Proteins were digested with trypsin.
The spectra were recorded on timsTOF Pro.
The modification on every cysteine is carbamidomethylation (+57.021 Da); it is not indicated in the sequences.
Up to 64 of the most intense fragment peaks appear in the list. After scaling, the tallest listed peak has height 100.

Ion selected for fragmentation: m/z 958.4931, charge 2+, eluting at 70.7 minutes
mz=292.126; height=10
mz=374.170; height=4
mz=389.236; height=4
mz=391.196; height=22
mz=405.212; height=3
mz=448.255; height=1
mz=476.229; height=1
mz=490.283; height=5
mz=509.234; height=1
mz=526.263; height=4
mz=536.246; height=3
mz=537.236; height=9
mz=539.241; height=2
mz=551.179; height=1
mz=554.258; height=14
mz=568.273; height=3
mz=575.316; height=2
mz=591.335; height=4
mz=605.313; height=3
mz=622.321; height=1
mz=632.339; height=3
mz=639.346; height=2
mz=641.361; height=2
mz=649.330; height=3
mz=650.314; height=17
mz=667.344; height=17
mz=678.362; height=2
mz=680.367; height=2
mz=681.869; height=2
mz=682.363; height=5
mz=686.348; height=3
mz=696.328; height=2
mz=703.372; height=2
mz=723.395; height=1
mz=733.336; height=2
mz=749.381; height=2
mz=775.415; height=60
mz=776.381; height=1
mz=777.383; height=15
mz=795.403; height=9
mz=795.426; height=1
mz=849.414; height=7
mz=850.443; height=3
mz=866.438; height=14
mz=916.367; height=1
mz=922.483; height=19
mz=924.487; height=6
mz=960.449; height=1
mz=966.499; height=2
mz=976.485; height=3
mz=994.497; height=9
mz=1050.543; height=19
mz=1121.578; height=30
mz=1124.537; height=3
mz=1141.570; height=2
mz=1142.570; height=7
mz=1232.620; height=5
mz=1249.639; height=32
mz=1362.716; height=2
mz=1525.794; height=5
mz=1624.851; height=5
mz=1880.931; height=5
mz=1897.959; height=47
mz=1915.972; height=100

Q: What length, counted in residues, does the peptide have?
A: The peptide is 16 residues long.

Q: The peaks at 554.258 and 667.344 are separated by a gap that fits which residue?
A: A gap of 113.086 fits leucine or isoleucine (L/I), residue mass 113.084.

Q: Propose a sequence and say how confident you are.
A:
  QYVYLQAQFPSTTLEK (0.99)

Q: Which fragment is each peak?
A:
m/z 292.13: b2
m/z 374.17: b3-NH3
m/z 389.24: y3
m/z 391.20: b3
m/z 405.21: YLQ internal
m/z 490.28: y4
m/z 526.26: a4
m/z 536.25: b4-H2O
m/z 537.24: b4-NH3
m/z 554.26: b4
m/z 591.34: y5
m/z 639.35: a5
m/z 649.33: b5-H2O
m/z 650.31: b5-NH3
m/z 667.34: b5
m/z 678.36: y6
m/z 681.87: y12²⁺
m/z 775.42: y7
m/z 777.38: b6-H2O
m/z 795.40: b6
m/z 849.41: b7-NH3
m/z 866.44: b7
m/z 922.48: y8
m/z 966.50: a8
m/z 976.49: b8-H2O
m/z 994.50: b8
m/z 1050.54: y9
m/z 1121.58: y10
m/z 1124.54: b9-NH3
m/z 1141.57: b9
m/z 1232.62: y11-NH3
m/z 1249.64: y11
m/z 1362.72: y12
m/z 1525.79: y13
m/z 1624.85: y14
m/z 1915.97: prec

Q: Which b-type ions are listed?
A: b2, b3, b4, b5, b6, b7, b8 and b9.